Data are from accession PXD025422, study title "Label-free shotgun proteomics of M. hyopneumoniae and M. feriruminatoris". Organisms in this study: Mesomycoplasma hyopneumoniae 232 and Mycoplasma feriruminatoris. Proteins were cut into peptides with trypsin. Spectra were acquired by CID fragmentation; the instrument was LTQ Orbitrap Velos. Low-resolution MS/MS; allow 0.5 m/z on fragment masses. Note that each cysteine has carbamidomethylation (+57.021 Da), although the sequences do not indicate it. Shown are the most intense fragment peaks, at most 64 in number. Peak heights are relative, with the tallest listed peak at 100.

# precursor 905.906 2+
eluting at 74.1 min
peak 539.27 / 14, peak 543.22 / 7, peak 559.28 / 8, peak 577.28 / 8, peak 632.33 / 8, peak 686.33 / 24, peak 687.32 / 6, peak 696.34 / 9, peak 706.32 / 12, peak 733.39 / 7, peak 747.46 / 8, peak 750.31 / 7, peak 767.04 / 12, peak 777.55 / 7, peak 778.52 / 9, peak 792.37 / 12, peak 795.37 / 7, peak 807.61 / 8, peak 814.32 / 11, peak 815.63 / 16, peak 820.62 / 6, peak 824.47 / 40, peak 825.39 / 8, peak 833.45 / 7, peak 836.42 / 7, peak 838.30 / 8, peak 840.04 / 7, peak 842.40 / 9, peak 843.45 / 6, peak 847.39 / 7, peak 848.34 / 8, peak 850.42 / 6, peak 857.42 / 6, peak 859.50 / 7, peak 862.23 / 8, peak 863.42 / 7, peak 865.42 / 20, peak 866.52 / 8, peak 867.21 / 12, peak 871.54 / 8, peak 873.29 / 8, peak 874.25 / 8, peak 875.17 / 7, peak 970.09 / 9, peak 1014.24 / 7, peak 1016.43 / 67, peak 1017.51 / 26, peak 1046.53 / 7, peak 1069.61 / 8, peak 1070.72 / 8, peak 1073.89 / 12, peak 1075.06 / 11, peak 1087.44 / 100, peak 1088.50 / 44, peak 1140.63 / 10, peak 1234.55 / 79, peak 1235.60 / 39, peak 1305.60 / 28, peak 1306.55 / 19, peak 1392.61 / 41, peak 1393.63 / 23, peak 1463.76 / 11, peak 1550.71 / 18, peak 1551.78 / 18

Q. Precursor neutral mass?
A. 1809.797 Da, i.e. (m/z − 1.00728) × 2.

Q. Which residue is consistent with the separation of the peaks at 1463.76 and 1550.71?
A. Measured gap 86.95 versus residue mass 87.03: a match to serine (S).

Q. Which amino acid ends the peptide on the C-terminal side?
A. Arginine (R)

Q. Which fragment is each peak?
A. 539.27: y4, 686.33: y5, 814.32: y6, 1016.43: y8, 1087.44: y9, 1234.55: y10, 1305.60: y11, 1392.61: y12, 1463.76: y13, 1550.71: y14, 824.47: y15^2+, 577.28: b6, 795.37: b8, 1069.61: y9-H2O, 767.04: y14-H2O^2+, 559.28: b6-H2O, 706.32: b7-H2O, 696.34: a7, 687.32: y5 13C, 1017.51: y8 13C, 1088.50: y9 13C, 1235.60: y10 13C, 1306.55: y11 13C, 1393.63: y12 13C, 1551.78: y14 13C

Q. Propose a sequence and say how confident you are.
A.
  YPSASAFADSQFNSYR 99%

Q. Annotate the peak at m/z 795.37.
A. That's b8 at m/z 795.37, in other words the first 8 residues (YPSASAFA), charge 1+.

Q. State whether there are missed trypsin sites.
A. Missed sites: 0.

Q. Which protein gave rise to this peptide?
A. Lipoprotein (mhp502, Q600F3, Mesomycoplasma hyopneumoniae), residues 409 to 424.